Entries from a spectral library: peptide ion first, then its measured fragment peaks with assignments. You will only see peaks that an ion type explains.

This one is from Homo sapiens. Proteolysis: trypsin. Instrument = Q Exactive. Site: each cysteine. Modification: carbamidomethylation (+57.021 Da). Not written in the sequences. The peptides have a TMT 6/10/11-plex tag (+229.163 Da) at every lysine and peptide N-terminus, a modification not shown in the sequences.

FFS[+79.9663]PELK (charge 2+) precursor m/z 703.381
1. 120.080, 12% immonium F
2. 230.170, 100% intact tag
3. 349.242, 20% a(1)
4. 376.275, 32% y(1)
5. 377.237, 29% b(1)
6. 489.359, 14% y(2)
7. 496.313, 5% a(2)
8. 524.306, 10% b(2)
9. 593.328, 23% b(3)-H3PO4
10. 654.391, 28% prec-H3PO4++
11. 715.454, 25% y(4)
12. 931.545, 12% y(6)-H3PO4
Reliability: confident